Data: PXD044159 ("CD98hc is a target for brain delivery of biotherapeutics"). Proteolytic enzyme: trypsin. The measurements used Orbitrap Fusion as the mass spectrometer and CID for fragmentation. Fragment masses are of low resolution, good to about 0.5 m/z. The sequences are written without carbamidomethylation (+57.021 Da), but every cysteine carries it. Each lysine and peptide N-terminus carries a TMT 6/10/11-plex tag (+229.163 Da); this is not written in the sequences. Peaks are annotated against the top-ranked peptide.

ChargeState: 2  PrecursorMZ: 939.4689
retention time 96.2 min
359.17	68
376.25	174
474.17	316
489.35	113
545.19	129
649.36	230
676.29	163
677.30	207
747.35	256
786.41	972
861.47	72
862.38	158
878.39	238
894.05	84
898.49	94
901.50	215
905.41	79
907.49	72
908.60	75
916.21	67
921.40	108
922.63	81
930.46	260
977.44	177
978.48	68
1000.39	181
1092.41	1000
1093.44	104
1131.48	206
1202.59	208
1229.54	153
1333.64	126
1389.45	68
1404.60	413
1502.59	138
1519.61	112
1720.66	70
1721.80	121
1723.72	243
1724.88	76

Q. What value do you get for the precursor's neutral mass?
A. Using (m/z − 1.00728) × 2, the mass is 1876.923 Da.

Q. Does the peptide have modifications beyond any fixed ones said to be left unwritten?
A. None.

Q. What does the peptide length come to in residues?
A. Residues: 12.

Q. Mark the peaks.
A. b8 at 1092.41, y4 at 786.41, y10 at 1404.60, b2 at 474.17, precursor-H2O++ at 930.46, b5 at 747.35, b6 at 878.39, y3 at 649.36, y5 at 901.50, y8 at 1202.59, y7 at 1131.48, y6 at 1000.39, b7 at 977.44, y1 at 376.25, b4 at 676.29, b9 at 1229.54, b11 at 1502.59, b3 at 545.19, y9 at 1333.64, y2 at 489.35, y11 at 1519.61, b8 isotope at 1093.44, b6-NH3 at 861.47, b7 isotope at 978.48, b10 at 1389.45

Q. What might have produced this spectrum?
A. EDAMAMVDHCLK
Probability correct: 99%

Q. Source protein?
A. Matrin-3 (MATR3, P43243), residues 543 to 554.

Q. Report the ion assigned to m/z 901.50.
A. The ion at m/z 901.50 is y5, corresponding to the last 5 residues (DHCLK), charge 1+.

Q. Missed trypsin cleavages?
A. No.